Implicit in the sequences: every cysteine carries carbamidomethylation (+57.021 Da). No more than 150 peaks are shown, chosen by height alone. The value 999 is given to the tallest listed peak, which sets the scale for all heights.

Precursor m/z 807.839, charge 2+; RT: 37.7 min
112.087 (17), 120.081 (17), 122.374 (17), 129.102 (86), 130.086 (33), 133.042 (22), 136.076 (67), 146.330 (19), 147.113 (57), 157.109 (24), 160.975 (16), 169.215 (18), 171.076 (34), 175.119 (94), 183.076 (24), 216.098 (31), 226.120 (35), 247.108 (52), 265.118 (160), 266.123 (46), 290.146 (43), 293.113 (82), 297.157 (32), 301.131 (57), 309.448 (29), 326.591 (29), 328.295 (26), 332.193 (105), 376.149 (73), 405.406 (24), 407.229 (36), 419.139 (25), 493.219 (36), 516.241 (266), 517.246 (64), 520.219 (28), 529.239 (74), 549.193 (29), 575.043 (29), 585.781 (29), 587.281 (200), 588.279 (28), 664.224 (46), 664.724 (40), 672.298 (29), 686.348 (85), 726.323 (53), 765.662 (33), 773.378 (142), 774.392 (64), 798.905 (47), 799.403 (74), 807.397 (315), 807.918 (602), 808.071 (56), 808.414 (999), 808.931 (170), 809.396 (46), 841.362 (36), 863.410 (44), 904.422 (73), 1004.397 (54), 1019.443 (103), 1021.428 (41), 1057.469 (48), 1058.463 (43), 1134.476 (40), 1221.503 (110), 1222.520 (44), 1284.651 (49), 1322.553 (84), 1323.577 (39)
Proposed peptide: EYTSDDMSVAPEDR
P(correct): 99%
Could also be: none found
Modifications: none; Elemental formula: C65H99N17O29S; Theoretical neutral mass: 1613.6515 Da; Cleavages seen: 11 of 13; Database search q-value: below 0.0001; Protein match: Brefeldin A-inhibited guanine nucleotide-exchange protein 1 (Arfgef1, G3X9K3); Location: 1360-1373; Protein's organism: Mus musculus
Fragment assignments:
R-NH3 immonium 112.09
Y immonium 136.08
y(1)-H2O 157.11
y(1) 175.12
a(2) 265.12
a(2) iso1 266.12
y(2) 290.15
b(2) 293.11
b(3)-H2O 376.15
internal TSDD 419.14
y(4) 516.24
y(4) iso1 517.25
y(5) 587.28
y(5) iso1 588.28
y(6) 686.35
y(7) 773.38
y(8) 904.42
y(9) 1019.44
y(10) 1134.48
y(11) 1221.50
y(12) 1322.55

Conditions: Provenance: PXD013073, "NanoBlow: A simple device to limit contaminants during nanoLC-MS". Sampled organism(s): Mus musculus. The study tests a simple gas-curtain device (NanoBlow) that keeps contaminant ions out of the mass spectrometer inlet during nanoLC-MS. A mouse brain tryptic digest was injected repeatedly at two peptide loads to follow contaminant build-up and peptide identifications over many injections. Recorded for this sample: material: brain tryptic digest; dose: 100 ng peptide injected. Proteins were proteolysed with trypsin. Fragment spectra were generated by HCD and measured on Q Exactive.